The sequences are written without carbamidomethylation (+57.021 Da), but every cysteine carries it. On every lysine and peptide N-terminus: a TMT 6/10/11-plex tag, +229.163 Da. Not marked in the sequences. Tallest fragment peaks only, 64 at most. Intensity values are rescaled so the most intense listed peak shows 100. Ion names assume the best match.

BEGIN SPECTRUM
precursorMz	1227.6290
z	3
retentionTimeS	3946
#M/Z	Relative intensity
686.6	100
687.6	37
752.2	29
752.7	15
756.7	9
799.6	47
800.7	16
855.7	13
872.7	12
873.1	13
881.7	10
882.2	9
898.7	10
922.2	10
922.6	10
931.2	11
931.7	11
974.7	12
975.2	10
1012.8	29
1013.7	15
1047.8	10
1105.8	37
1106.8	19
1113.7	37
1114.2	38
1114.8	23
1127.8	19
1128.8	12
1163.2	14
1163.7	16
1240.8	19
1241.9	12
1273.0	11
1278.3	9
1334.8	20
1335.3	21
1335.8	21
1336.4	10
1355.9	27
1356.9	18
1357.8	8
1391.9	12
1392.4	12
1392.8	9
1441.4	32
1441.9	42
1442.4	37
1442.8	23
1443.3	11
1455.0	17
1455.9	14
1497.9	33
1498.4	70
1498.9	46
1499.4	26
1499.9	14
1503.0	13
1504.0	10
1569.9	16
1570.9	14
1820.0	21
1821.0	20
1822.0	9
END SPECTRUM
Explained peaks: 686.6 is y5, 799.6 is y6, 898.7 is y7, 1012.8 is y8, 1127.8 is y9, 1240.8 is y10, 1355.9 is y11, 1455.0 is y12, 1569.9 is y13, 1820.0 is y15, 756.7 is b5, 855.7 is b6, 1105.8 is b8, 1503.0 is b12, 752.2 is b12^2, 931.2 is b16^2, 974.7 is b17^2, 1113.7 is b19^2, 1163.2 is b20^2, 1334.8 is b23^2, 1391.9 is b24^2, 1441.4 is b25^2, 1497.9 is b26^2, 872.7 is b15-H2O^2, 922.2 is b16-H2O^2, 881.7 is b15^2 or y7-NH3, 687.6 is y5 isotope, 800.7 is y6 isotope, 1013.7 is y8 isotope, 1106.8 is b8 isotope, 1128.8 is y9 isotope, 1241.9 is y10 isotope, 1356.9 is y11 isotope, 1455.9 is y12 isotope, 1504.0 is b12 isotope, 1570.9 is y13 isotope, 1821.0 is y15 isotope
Rank 1: RLSAVVSYPNADSATVSYDVDLDNVLPEWVR with an M+1 precursor
Estimated probability: 80%
Also possible: none in contention

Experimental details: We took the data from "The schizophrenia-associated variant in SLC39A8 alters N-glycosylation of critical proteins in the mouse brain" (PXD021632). Recorded for this sample: organism: Mus musculus; material: cerebral cortex; time: adult; extract: N-glycopeptides (HILIC and multi-lectin enrichment, PNGase F deglycosylated); fraction: 11. Digestion: trypsin. Tandem mass spectra were obtained on Orbitrap Fusion Lumos by means of CID fragmentation. MS2 resolution: low (0.5 m/z tolerance).